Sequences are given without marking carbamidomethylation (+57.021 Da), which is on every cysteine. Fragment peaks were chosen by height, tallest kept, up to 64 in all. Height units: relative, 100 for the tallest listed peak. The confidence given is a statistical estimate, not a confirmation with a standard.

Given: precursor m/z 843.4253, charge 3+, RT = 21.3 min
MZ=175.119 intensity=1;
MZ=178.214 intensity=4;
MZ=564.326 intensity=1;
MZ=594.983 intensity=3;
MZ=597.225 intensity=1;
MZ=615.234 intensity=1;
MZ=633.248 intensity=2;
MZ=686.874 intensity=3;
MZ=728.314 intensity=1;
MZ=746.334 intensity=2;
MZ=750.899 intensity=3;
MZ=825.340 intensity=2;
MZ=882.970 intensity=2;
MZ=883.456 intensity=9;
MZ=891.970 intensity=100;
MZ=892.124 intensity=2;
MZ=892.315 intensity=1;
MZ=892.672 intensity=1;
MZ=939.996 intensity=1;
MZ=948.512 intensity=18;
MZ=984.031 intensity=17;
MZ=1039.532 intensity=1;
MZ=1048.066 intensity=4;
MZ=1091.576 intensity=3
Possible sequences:
- GSDSSQALPGQQGTSPPARPHSPLR: probable
Chemical formula: C105H170N36O37
Error: +0.5 ppm
Cleavages seen: 9 of 24
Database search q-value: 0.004
Stretches of unproven order: G1-S4, P9-Q11, G13-S15, P16-L24
Fragment assignments: {"175.119": "y1 +R", "564.326": "y10²⁺", "686.874": "y13²⁺ +GTS", "750.899": "y14²⁺ +Q", "891.970": "y17²⁺ +PGQ", "948.512": "y18²⁺ +L", "984.031": "y19²⁺ +A", "1048.066": "y20²⁺ +Q", "1091.576": "y21²⁺ +S", "633.248": "b7", "746.334": "b8 +L", "882.970": "y17-H2O²⁺", "883.456": "y17-NH3²⁺", "939.996": "y18-NH3²⁺", "615.234": "b7-H2O", "728.314": "b8-H2O"}

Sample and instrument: Recorded for this sample: run type: standard; material: synthetic tryptic peptide pool. Measured on Orbitrap Fusion ETD (HCD). The peptides are synthetic standards.